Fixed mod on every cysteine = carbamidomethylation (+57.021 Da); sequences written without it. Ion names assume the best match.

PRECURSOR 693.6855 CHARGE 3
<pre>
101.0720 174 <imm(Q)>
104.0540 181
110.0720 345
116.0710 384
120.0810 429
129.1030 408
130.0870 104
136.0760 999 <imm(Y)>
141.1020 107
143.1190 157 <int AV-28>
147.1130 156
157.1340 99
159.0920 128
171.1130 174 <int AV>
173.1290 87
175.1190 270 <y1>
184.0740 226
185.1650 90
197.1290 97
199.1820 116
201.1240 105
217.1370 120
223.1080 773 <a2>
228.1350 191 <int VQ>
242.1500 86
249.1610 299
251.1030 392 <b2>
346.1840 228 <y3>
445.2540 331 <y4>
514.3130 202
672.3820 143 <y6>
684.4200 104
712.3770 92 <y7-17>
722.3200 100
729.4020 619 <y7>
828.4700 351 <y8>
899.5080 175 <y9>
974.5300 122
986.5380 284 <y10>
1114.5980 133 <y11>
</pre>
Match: SYIDSATGAVQSAVGNIVGNR
Confidence: 0.99
PTMs: none
Formula: C87H143N27O32
Error: -2.2 ppm
Share of listed intensity explained: 57%
Backbone bonds with an ion: 10 of 20
Protein match: CsbD-like domain-containing protein (NCU04635, Q1K6H8)
Position in protein: 11-31
Taxon: Neurospora crassa
Observed mass: 2078.035 Da

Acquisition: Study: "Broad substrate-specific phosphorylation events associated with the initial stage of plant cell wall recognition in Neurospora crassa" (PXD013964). Species: Neurospora crassa. Sample conditions: strain: FGSC 2489; genotype: wild type; medium: Vogel's salts, pre-grown on 2% sucrose; treatment: cellobiose; dose: 0.5%; time: 2 minute. The proteins underwent trypsin digestion. Spectrometer: Q Exactive.